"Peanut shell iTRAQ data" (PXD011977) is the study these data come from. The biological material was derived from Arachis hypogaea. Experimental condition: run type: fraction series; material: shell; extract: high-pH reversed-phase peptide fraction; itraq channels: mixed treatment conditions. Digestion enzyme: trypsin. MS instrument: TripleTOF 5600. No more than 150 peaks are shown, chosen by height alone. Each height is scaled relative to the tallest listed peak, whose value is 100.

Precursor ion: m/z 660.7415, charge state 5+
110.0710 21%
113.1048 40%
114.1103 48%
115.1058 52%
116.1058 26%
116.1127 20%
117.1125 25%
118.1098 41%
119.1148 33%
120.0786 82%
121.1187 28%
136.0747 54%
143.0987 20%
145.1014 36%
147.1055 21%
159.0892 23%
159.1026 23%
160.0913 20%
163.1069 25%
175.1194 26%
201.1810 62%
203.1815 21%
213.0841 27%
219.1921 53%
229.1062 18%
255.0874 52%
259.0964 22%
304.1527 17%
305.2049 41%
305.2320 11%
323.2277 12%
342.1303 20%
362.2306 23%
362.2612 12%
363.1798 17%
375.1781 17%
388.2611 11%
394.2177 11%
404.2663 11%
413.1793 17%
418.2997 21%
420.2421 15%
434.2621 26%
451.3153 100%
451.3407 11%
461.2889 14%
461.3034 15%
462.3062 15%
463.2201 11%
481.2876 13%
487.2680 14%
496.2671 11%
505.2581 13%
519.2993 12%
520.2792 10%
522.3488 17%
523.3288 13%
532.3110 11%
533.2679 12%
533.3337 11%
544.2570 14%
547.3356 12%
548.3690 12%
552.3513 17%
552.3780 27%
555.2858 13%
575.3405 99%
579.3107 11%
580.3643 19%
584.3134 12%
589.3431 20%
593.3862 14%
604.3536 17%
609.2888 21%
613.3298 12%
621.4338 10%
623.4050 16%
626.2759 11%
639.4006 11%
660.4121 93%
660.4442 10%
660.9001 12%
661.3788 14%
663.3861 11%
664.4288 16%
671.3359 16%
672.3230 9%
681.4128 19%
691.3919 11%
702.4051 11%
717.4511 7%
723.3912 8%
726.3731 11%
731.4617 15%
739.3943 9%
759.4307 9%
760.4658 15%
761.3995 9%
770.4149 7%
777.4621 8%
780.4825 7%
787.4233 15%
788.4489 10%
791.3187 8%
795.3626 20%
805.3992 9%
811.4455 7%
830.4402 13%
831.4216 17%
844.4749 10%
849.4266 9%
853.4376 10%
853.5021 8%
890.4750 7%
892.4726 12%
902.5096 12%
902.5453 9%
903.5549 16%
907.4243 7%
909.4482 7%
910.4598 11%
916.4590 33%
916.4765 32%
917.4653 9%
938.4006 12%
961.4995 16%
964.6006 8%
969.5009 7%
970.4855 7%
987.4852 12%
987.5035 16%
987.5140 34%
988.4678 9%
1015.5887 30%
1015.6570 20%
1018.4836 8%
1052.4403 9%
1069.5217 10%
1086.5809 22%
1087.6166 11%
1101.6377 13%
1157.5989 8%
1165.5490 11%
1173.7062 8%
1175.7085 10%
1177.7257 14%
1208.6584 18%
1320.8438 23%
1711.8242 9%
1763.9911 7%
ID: (itraq8)-GVNPDEAVAYGAAVQGSILSGEGGDETK(itraq8)
Certainty: strong, 90%
Modified residues: an iTRAQ 8-plex tag on the N-terminus and an iTRAQ 8-plex tag on K28 | Formula: C127[13C]14H227N37[15N]2O51 | Theoretical neutral mass: 3298.6779 Da | Error: -2.0 ppm | Share of listed intensity explained: 29% | Backbone bonds with an ion: 11 of 27 | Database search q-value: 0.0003
Peaks accounted for: reporter ion 113.1048 | reporter ion 114.1103 | reporter ion 115.1058 | reporter ion 116.1058 | reporter ion 116.1127 | reporter ion 117.1125 | reporter ion 118.1098 | reporter ion 119.1148 | reporter ion 121.1187 | Y immonium 136.0747 | PDE internal 342.1303 | b1 362.2306 | y1 451.3153 | b2 461.3034 | b3 575.3405 | y3-H2O 663.3861 | y3 681.4128 | a5 759.4307 | b5 787.4233 | y6-H2O 892.4726 | y6 910.4598 | b6 916.4590 | b6 M+1 917.4653 | b7-H2O 969.5009 | b7-NH3 970.4855 | b7 987.5035 | b8 1086.5809 | b9 1157.5989 | y9-H2O 1165.5490